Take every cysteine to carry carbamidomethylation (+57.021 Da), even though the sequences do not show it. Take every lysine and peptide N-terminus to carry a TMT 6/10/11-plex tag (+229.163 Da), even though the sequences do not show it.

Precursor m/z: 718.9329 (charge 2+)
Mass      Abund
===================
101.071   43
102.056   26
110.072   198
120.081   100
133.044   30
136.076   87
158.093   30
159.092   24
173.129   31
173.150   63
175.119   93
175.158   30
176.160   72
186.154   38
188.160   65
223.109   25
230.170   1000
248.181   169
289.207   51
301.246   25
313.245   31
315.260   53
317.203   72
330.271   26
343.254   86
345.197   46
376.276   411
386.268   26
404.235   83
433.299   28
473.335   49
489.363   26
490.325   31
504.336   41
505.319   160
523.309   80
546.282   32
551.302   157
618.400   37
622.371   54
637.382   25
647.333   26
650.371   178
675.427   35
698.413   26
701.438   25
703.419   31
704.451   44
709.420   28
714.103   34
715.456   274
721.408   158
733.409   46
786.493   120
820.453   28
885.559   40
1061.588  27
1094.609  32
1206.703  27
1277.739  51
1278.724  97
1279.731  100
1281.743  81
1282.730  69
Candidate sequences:
1. SSFVAPLEK picked at isotope +1	highly likely
Mods: only the fixed ones | Formula: C61[13C]8H112N12[15N]2O18 | Theoretical neutral mass: 1434.8488 Da | Explained intensity: 56% | Cleavages seen: 8 of 8 | Measured neutral mass: 1435.851 Da (M+1 peak) | Stretches of unproven order: none
Fragment assignments: immonium E (102.056), immonium F (120.081), tag ion (230.170), a1 (289.207), b1 (317.203), y1 (376.276), b2 (404.235), y2 (505.319), a3 (523.309), b3 (551.302), y3 (618.400), b4 (650.371), precursor-H2O++ (709.420), y4 (715.456), b5 (721.408), y5 (786.493), y6 (885.559)
Probable second peptide in the scan: IFQDSIQK [z=2] - b2 (490.325), y2 (504.336), y4 (704.451), b4 (733.409), b7 (1061.588), y7 (1094.609)

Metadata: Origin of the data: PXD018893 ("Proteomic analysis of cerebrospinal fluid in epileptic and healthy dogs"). Species of origin: Canis lupus familiaris. Cerebrospinal fluid proteomes of healthy dogs, dogs with idiopathic epilepsy with or without antiepileptic medication, and dogs with seizures due to structural brain abnormalities were compared. Individual samples were TMT-labelled and multiplexed with a pooled internal standard. Sample conditions: material: cerebrospinal fluid. The digesting enzyme was trypsin. Instrument: Q Exactive Plus.